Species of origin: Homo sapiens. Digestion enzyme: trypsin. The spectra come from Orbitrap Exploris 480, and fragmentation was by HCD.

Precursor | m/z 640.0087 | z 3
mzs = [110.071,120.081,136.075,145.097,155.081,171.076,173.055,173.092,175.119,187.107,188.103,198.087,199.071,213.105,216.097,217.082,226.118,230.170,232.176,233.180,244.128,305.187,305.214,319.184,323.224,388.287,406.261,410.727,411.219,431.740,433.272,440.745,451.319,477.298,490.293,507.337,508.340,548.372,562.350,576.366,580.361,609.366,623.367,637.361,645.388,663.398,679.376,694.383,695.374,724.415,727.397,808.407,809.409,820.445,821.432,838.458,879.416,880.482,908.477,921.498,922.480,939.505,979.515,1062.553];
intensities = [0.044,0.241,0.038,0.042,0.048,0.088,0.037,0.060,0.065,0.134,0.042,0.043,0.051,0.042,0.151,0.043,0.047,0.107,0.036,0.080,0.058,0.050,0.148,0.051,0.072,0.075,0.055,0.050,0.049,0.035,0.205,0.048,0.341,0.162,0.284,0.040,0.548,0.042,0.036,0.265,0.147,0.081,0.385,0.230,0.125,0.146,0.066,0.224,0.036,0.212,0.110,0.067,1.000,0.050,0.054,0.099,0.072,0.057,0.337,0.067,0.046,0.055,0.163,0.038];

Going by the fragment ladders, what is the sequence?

Neutral mass 1917.004 Da (precursor m/z 640.0087, 3+).

Reading the y ions from the C-terminus, with water plus a proton (19.018) as the start:
y1 451.319: +432.301 = K(+304.21)
y2 508.340: +57.021 = G
y3 623.367: +115.027 = D
y4 724.415: +101.048 = T
y5 838.458: +114.043 = N
y6 939.505: +101.047 = T
From the final y ion to the whole peptide (MH+): 978.51 = a stretch that the mass alone does not identify

Here is the b series, read from the N-terminus and starting from a proton (1.007):
b1 433.272: +432.265 = Q with the terminal +304.21
b2 490.293: +57.021 = G
b3 637.361: +147.068 = F
b4 694.383: +57.022 = G
b5 809.409: +115.026 = a gap consistent with D
b6 908.477: +99.068 = V
b7 979.515: +71.038 = A

From these steps alone: [TMTpro]-QGFG[115.026 Da]VATNTDGK[TMTpro].

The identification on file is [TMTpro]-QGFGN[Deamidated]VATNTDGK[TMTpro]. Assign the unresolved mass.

115.026 = N[Deamidated] (calculated 115.027)
The whole peptide comes to 1917.009 Da, against 1917.004 measured.

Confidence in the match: confident
Peak assignments:
ion	m/z
y1	451.319
y2	508.340
y3	623.367
y4	724.415
y5	838.458
y6	939.505
b1	433.272
b2	490.293
b3	637.361
b4	694.383
b5	809.409
b6	908.477
b7	979.515
y5-H2O	820.445
y5-NH3	821.432
y5-H2O++	410.727
y5-NH3++	411.219
y6-H2O	921.498
y6-NH3	922.480
b8-H2O	1062.553
a3	609.366
a6	880.482
AT-CO internal	145.097
AT-H2O internal	155.081
GN[Deamidated] internal	173.055
AT internal	173.092
TN-CO internal	188.103
TN-H2O internal	198.087
TD-H2O internal	199.071
TN internal	216.097
TD internal	217.082
immonium F	120.081
tag ion	305.214